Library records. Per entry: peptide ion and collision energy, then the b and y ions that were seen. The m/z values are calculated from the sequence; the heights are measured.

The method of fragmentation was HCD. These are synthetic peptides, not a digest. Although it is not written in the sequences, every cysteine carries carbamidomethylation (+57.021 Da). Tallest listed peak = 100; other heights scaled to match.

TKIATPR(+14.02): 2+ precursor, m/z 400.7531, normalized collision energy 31
571.356  100 <y5>
458.272  57 <y4>
230.150  25 <b2>
189.135  11 <y1>
343.234  10 <b3>
350.229  7 <y6(2+)>
387.235  6 <y3>
286.187  5 <y2>

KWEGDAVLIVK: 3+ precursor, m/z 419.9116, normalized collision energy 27
472.349  100 <y4>
687.310  81 <b6>
246.181  50 <y2>
359.265  35 <y3>
616.273  33 <b5>
147.113  31 <y1>
786.378  25 <b7>
571.418  20 <y5>
236.678  13 <y4(2+)>
501.246  7 <b4>
642.455  7 <y6>
286.213  4 <y5(2+)>
315.182  4 <b2>
444.224  4 <b3>
899.462  4 <b8>
308.640  3 <b5(2+)>
344.158  1 <b6(2+)>

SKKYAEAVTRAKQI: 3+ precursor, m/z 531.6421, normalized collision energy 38
216.134  100 <b2>
716.441  73 <y6>
1086.627  66 <y10>
689.396  57 <y12(2+)>
886.547  56 <y8>
815.510  51 <y7>
1015.589  48 <y9>
667.383  45 <b12(2+)>
1249.690  35 <y11>
507.293  32 <b4>
625.349  30 <y11(2+)>
132.102  29 <y1>
543.817  23 <y10(2+)>
778.409  20 <b7>
508.298  19 <y9(2+)>
344.229  18 <b3>
260.160  16 <y2>
707.372  16 <b6>
731.412  16 <b13(2+)>
578.330  11 <b5>
567.817  8 <b10(2+)>
388.255  7 <y3>
389.708  5 <b7(2+)>

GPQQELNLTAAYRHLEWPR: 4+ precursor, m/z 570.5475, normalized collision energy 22
700.365  100 <y11(2+)>
649.841  93 <y10(2+)>
666.350  36 <y16(3+)>
614.323  27 <y9(2+)>
767.368  26 <b7>
467.246  25 <y11(3+)>
623.664  19 <y15(3+)>
756.907  17 <y12(2+)>
709.036  15 <y17(3+)>
813.929  15 <y13(2+)>
578.804  14 <y8(2+)>
580.650  12 <y14(3+)>
504.941  11 <y12(3+)>
540.241  11 <b5>
542.955  9 <y13(3+)>
880.452  9 <b8>
155.081  8 <b2>
411.199  8 <b4>
433.563  8 <y10(3+)>
283.140  7 <b3>
653.325  3 <b6>
350.692  2 <y5(2+)>